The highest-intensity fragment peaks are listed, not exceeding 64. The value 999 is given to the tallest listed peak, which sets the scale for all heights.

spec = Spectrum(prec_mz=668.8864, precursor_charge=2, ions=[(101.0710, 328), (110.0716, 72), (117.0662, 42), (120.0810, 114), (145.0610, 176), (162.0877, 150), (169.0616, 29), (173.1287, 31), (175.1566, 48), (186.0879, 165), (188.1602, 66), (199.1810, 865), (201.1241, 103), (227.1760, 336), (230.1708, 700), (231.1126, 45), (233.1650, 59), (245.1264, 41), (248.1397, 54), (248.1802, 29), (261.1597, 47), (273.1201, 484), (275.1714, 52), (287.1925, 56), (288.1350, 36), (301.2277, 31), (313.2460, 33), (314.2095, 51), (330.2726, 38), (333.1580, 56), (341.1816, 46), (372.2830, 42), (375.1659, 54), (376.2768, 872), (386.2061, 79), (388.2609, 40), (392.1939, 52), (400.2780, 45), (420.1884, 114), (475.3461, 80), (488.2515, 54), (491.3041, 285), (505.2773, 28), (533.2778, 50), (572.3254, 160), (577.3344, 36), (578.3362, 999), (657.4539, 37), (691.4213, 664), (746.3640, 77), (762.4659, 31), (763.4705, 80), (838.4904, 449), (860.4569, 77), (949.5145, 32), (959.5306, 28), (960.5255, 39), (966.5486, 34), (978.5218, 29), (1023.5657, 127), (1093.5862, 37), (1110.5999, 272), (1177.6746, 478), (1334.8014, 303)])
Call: IISGQFLSDK(+229.16)
Confidence in the match: very high, 99%
Alternative assignments: nothing close
Calculated monoisotopic mass: 1335.7601 Da
Bond coverage: 8 of 9
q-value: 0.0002
Measured neutral mass: 1335.758 Da
Fragment assignments:
578.34 → y3
376.28 → y1
199.18 → a2
230.17 → whole tag
691.42 → y4
273.12 → int SGQ
838.49 → y5
227.18 → b2
101.07 → Q immonium
491.30 → y2
1110.60 → y8
145.06 → int SG
186.09 → int GQ
1023.57 → y7
120.08 → F immonium
420.19 → int SGQF
201.12 → int IS
386.21 → int ISGQ
233.17 → int FL-CO
333.16 → int GQF
314.21 → b3
261.16 → int FL
117.07 → int SG-CO
966.55 → y6
949.51 → y6-NH3
173.13 → int IS-CO

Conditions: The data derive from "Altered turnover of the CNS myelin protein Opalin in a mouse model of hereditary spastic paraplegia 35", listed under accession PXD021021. Material from Mus musculus was analysed. Proteins were subjected to digestion with trypsin. Acquired on LTQ Orbitrap Velos. Peaks come from MaxQuant's processed lists, in which most multiply charged fragments are given as 1+.